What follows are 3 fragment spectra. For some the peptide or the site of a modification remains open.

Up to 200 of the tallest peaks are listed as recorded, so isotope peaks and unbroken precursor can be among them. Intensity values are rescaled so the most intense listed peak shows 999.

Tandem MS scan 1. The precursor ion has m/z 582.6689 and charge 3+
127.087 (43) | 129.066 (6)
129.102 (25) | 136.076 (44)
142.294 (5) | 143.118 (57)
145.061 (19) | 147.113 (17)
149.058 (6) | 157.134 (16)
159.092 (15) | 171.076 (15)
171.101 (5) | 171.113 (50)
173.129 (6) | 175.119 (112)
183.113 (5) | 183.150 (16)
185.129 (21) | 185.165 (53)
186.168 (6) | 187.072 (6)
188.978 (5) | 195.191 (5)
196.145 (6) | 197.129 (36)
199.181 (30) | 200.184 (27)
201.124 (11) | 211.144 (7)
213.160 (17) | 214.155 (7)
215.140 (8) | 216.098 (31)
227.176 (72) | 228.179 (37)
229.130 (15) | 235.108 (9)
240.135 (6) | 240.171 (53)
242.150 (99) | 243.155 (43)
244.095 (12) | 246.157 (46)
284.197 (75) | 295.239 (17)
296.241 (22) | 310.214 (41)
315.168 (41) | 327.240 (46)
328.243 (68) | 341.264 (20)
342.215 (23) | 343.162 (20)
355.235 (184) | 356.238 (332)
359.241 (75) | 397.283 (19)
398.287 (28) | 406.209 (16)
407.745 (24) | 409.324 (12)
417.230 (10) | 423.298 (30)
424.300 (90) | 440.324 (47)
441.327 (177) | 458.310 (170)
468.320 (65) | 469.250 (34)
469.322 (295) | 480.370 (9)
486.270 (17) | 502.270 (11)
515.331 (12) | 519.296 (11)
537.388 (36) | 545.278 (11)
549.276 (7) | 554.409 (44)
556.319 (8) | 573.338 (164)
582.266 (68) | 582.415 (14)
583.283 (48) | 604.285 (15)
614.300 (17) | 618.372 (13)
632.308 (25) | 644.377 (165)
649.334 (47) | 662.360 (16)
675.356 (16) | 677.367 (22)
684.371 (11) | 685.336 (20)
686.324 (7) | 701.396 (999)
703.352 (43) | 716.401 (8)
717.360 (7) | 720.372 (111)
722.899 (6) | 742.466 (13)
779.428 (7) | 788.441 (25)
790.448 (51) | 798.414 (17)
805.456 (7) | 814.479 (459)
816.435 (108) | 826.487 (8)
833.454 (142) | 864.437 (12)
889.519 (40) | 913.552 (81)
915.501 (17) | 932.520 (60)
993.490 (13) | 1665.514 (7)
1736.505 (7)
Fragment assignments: 129.066 (internal GA) | 136.076 (Imm-Y) | 143.118 (internal AV-CO) | 145.061 (b2) | 157.134 (internal AL-CO) | 171.113 (internal AV) | 175.119 (y1) | 185.129 (internal AL) | 185.165 (internal LV-CO) | 186.168 (internal LV-CO+i) | 187.072 (internal AD) | 213.160 (internal LV) | 216.098 (b3) | 229.130 (y2-NH3) | 235.108 (internal YA) | 242.150 (internal IGA) | 244.095 (internal GAD) | 246.157 (y2) | 284.197 (internal ALV) | 315.168 (b4) | 342.215 (y3-NH3) | 343.162 (internal GADV) | 359.241 (y3) | 397.283 (internal ALVI) | 406.209 (internal K(+43.01)YA) | 407.745 (y8^2) | 417.230 (b8^2) | 458.310 (y4) | 486.270 (b5) | 519.296 (internal K(+43.01)YAL) | 573.338 (y5) | 632.308 (b6-NH3) | 644.377 (y6) | 649.334 (b6) | 684.371 (y7-NH3) | 701.396 (y7) | 720.372 (b7) | 805.456 (a8) | 814.479 (y8) | 816.435 (b8-NH3) | 833.454 (b8) | 913.552 (y9) | 915.501 (b9-NH3) | 932.520 (b9)
Best candidate: SGAVK(+43.01)YALVIGADVLAR
Est. probability: 90%
Explained intensity: 57%
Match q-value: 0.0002
Protein match: Beta-ketoacyl-[acyl-carrier-protein] synthase III (fabH, A0ABD0BL16)
Stretches of unproven order: S1-G2

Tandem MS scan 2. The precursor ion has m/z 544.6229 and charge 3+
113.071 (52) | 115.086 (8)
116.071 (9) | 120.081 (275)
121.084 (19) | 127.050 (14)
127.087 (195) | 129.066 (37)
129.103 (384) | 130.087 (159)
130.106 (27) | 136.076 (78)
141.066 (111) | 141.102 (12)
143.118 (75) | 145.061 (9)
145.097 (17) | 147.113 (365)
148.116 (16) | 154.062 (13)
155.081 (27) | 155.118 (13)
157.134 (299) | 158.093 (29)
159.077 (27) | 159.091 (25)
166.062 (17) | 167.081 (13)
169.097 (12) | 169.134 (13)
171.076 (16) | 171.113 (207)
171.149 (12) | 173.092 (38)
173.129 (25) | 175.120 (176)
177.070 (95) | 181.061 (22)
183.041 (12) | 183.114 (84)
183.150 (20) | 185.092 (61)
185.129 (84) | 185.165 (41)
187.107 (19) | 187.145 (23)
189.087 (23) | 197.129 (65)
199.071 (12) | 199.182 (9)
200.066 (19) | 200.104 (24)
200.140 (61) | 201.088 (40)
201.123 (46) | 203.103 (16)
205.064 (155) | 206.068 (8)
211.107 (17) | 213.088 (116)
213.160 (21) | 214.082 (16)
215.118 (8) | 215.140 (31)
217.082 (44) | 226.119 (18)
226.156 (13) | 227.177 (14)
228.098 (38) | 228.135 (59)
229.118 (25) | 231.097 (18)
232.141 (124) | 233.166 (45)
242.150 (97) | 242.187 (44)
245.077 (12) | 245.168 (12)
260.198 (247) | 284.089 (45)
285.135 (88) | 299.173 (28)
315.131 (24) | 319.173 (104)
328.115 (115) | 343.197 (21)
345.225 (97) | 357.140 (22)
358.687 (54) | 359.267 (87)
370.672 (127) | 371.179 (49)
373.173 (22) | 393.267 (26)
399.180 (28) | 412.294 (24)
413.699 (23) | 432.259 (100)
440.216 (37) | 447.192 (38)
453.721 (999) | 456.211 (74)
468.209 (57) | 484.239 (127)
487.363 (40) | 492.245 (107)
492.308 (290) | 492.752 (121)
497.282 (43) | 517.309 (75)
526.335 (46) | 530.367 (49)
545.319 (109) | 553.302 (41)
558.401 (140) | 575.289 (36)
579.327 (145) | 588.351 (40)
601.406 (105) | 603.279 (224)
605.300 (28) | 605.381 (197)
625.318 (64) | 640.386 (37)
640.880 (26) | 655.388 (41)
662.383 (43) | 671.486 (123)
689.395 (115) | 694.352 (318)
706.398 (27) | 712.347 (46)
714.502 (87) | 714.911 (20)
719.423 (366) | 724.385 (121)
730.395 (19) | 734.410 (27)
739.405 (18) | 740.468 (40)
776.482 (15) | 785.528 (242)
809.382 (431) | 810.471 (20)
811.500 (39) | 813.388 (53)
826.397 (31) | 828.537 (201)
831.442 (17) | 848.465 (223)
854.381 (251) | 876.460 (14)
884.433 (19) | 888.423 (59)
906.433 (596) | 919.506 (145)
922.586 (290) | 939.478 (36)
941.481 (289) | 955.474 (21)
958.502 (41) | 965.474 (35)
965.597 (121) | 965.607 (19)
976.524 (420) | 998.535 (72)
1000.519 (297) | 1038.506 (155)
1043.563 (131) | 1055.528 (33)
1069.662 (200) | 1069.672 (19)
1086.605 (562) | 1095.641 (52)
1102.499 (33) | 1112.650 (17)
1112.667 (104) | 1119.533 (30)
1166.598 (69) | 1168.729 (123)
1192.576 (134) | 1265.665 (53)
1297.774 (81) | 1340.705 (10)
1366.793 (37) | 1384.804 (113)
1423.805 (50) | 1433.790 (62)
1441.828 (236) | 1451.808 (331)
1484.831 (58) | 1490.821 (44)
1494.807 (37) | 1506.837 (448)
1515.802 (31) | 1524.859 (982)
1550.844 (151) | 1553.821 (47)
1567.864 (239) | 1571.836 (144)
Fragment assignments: no assignments
Best candidate: no reliable match

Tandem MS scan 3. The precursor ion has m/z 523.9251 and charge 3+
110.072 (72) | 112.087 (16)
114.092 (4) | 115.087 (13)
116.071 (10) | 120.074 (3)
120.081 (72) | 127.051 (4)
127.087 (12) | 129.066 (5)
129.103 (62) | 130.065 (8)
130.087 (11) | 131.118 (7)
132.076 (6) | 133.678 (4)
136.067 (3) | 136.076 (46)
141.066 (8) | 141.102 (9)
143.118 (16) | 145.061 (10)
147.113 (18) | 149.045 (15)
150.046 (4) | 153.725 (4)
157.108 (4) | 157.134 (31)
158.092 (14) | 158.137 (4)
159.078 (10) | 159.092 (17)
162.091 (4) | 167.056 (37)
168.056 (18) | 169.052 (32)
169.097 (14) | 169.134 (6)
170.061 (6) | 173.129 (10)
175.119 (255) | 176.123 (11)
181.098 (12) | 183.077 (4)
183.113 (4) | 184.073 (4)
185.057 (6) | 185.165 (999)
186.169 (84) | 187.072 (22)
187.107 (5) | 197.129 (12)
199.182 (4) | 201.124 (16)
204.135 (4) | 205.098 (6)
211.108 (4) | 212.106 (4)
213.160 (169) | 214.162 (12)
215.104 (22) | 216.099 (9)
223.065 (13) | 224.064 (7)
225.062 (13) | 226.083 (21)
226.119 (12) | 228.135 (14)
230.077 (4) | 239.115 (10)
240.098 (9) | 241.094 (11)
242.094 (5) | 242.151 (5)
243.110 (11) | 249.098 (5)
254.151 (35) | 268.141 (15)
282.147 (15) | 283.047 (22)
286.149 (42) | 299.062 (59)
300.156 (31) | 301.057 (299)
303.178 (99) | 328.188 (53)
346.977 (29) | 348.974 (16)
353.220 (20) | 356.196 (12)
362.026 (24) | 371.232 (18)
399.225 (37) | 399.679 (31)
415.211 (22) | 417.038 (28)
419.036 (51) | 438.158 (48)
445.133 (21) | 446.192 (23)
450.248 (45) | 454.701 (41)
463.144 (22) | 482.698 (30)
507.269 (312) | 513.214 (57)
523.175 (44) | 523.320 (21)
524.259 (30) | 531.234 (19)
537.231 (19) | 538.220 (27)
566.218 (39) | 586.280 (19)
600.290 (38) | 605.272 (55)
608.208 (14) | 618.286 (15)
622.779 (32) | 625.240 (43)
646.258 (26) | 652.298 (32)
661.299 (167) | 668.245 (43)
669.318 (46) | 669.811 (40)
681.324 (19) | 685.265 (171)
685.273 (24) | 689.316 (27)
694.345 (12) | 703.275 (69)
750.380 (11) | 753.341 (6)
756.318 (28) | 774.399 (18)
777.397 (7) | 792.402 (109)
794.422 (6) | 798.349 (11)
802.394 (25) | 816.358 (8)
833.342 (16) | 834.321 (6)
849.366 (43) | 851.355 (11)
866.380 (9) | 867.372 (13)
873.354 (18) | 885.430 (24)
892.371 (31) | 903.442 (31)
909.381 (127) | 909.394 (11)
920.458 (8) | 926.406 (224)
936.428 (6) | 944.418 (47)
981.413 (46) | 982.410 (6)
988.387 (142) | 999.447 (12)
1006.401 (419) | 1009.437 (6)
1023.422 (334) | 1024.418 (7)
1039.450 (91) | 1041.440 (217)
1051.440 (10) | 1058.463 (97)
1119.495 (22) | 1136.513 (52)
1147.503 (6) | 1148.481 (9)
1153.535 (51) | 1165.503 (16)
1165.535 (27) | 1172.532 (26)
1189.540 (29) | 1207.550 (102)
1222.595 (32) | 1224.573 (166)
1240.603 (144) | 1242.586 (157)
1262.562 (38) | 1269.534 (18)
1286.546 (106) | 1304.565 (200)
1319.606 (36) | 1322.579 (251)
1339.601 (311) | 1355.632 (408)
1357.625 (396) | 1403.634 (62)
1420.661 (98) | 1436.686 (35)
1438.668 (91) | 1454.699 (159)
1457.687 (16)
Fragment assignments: 112.087 (Imm-R-NH3) | 120.081 (Imm-F) | 157.108 (y1-H2O) | 158.092 (y1-NH3) | 159.078 (internal DA-CO) | 175.119 (y1) | 176.123 (y1+i) | 185.165 (a2) | 186.169 (a2+i) | 187.072 (internal DA) | 187.107 (internal VD-CO) | 205.098 (internal GF) | 213.160 (b2) | 214.162 (b2+i) | 215.104 (internal VD) | 228.135 (internal IN) | 242.151 (internal QL) | 243.110 (internal NQ) | 286.149 (y2-NH3) | 300.156 (internal DAI) | 303.178 (y2) | 328.188 (b3) | 356.196 (internal INQ) | 371.232 (a4) | 399.225 (b4) | 399.679 (y7-H2O^2) | 438.158 (internal QLGD(+23.96)) | 450.248 (y3) | 507.269 (y4) | 586.280 (y10^2) | 646.258 (y5) | 685.265 (y6-H2O) | 703.275 (y6) | 798.349 (y7-H2O) | 816.358 (y7) | 926.406 (y8-H2O) | 944.418 (y8) | 1041.440 (y9-NH3) | 1058.463 (y9) | 1153.535 (y10-H2O) | 1224.573 (y11-H2O) | 1242.586 (y11) | 1339.601 (y12-H2O) | 1357.625 (y12) | 1438.668 (y13-H2O)
Best candidate: LVDAINQLGDGFQR plus an aluminium ion in place of three protons (+23.958 Da), site not determined
Est. probability: 90%

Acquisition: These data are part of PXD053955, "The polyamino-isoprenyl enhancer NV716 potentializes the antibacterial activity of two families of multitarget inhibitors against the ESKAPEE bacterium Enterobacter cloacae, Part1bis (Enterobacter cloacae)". Sample origin: Enterobacter cloacae. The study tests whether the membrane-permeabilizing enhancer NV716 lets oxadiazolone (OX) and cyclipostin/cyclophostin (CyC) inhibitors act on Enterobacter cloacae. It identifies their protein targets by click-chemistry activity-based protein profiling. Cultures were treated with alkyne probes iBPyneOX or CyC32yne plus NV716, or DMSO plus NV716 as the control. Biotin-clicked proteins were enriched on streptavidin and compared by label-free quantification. Digestion protease: trypsin. Measured on Q Exactive Plus. Fragments with a clear isotope pattern were recalculated as singly charged ions.